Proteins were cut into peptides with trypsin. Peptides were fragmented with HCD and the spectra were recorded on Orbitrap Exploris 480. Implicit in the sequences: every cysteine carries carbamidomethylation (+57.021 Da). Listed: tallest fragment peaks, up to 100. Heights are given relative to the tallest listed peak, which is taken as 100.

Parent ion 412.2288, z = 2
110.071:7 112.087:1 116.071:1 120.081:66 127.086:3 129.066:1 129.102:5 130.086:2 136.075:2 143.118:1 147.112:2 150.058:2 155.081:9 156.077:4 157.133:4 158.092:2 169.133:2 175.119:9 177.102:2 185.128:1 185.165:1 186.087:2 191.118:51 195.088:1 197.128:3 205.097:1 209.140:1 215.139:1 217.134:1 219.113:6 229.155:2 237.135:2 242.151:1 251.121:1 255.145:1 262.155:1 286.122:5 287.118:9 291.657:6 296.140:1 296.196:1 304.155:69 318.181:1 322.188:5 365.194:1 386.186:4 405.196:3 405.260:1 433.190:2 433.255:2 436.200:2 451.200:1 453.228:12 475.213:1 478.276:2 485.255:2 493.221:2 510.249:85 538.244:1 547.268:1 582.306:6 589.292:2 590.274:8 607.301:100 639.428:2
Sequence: AGIPVVHM
Est. probability: 0.85
Mass error: +1.0 ppm
Bond coverage: 6 of 7
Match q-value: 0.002
Specificity: one end was not made by the enzyme
Order not shown by the fragments: A1-G2
Matched peaks:
ion	m/z
immonium H	110.07
b2	129.07
y1	150.06
b3	242.15
y2	287.12
y5++	291.66
y3	386.19
y4	485.26
y5	582.31